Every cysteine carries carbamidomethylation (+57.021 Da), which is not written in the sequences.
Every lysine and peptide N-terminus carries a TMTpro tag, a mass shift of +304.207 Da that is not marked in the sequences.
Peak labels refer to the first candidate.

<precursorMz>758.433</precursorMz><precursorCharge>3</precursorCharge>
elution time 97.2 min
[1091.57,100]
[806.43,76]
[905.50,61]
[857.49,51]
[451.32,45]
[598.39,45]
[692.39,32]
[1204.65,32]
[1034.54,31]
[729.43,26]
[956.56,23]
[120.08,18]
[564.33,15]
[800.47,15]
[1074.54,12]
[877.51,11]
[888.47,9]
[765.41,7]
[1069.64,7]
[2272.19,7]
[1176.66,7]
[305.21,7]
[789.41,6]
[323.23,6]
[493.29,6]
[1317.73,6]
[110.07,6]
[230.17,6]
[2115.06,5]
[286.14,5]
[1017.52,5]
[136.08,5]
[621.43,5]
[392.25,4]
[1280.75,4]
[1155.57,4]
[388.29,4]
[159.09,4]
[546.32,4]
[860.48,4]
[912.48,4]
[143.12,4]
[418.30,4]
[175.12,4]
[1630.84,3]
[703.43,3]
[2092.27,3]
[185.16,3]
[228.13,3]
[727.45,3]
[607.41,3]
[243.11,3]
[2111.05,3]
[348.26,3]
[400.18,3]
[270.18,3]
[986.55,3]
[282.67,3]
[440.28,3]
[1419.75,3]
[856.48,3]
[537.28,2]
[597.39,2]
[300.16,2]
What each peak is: F immonium at 120.08 | int(VGA) at 228.13 | int(QN) at 243.11 | int(IVG) at 270.18 | int(VEG) at 286.14 | int(EGI) at 300.16 | intact tag at 305.21 | b1 at 392.25 | int(NVEG) at 400.18 | y1 at 451.32 | b2 at 493.29 | b3-18 at 546.32 | b3 at 564.33 | y2 at 598.39 | b4 at 692.39 | y3 at 729.43 | b5-17 at 789.41 | y4 at 800.47 | b5 at 806.43 | y5 at 857.49 | a6 at 877.51 | b6-17 at 888.47 | b6 at 905.50 | y6 at 956.56 | b7-17 at 1017.52 | b7 at 1034.54 | y7 at 1069.64 | b8-17 at 1074.54 | b8 at 1091.57 | a9 at 1176.66 | b9 at 1204.65 | b10 at 1317.73
Peptide matches: {"STAQNVEGIIVGAMFK": "high"}
Formula: C89[13C]14H171N21[15N]4O29S
Explained intensity: 84%
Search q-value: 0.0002
From protein: Unc-80 homolog, NALCN channel complex subunit (Unc80, D3ZXX3)
Position in protein: 900-915
Observed mass: 2272.277 Da

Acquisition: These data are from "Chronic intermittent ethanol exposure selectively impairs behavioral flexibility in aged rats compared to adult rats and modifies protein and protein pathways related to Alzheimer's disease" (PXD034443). Organism(s): Rattus norvegicus. Sample conditions: material: hippocampus; time: young adult (8 weeks old at start); tmt mix: ethanol gavage and water gavage rats; fraction: 12. Cleaved with trypsin. Mass spectrometer used: Q Exactive HF.